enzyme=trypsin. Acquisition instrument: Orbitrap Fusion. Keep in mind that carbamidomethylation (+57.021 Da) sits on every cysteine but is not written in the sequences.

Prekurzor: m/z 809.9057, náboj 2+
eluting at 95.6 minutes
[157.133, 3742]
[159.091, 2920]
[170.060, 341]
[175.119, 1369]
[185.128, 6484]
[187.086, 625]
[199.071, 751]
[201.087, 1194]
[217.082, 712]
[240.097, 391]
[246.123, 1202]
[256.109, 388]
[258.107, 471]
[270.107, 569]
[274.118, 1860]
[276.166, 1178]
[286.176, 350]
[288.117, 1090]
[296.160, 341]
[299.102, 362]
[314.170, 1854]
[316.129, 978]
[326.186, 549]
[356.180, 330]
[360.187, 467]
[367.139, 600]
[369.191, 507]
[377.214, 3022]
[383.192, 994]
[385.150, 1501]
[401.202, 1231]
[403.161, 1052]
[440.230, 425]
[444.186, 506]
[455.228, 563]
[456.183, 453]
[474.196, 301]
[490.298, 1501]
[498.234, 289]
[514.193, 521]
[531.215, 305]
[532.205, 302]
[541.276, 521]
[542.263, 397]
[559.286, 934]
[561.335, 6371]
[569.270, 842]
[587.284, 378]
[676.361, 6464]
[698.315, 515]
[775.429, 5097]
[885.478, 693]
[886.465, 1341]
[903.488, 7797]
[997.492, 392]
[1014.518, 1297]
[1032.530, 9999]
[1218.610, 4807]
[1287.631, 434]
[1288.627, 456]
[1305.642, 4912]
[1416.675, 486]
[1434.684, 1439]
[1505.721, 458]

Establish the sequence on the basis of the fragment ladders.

For precursor m/z 809.9057 and charge 2+: neutral mass 1617.797 Da.

y ladder as read from the C-terminus, with water plus a proton (19.018) as the base:
y1 175.119: +156.101 = R
y2 276.166: +101.047 = T
y3 377.214: +101.048 = T
y4 490.298: +113.084 = L/I
y5 561.335: +71.037 = A
y6 676.361: +115.026 = D
y7 775.429: +99.068 = V
y8 903.488: +128.059 = Q
y9 1032.530: +129.042 = E
y10 1218.610: +186.080 = W
y11 1305.642: +87.032 = S
y12 1434.684: +129.042 = E
y13 1505.721: +71.037 = A
Beyond the last y ion, up to the whole peptide (MH+): 113.08 = L/I

Starting from a proton (1.007), the b series reads from the N-terminus:
b2 185.128: +184.121 = perhaps A + L/I (order unknown)
b3 314.170: +129.042 = E
b4 401.202: +87.032 = S
b5 587.284: +186.082 = W

Assigned peptide LAESWEQVDALTTR, theoretical mass 1617.800 Da. Telling L from I takes more than these masses.

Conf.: confident
Identified fragments:
mz,ion
157.133,a2
159.091,imm W
175.119,y1
185.128,b2
199.071,int. ES-H2O
201.087,int. AE
217.082,int. ES
240.097,int. EQ-H2O
246.123,int. SW-CO
256.109,int. SW-H2O
258.107,int. EQ
270.107,int. AES-H2O
274.118,int. SW
276.166,y2
286.176,a3
288.117,int. AES
296.160,b3-H2O
314.170,b3
316.129,int. WE
360.187,y3-NH3
377.214,y3
383.192,b4-H2O
385.150,int. ESW-H2O
401.202,b4
403.161,int. ESW
444.186,int. WEQ
474.196,int. AESW
490.298,y4
531.215,int. SWEQ
532.205,int. ESWE
559.286,a5
561.335,y5
569.270,b5-H2O
587.284,b5
676.361,y6
698.315,b6-H2O
775.429,y7
885.478,y8-H2O
886.465,y8-NH3
903.488,y8
1014.518,y9-H2O
1032.530,y9
1218.610,y10
1287.631,y11-H2O
1288.627,y11-H2O M+1
1305.642,y11
1416.675,y12-H2O
1434.684,y12
1505.721,y13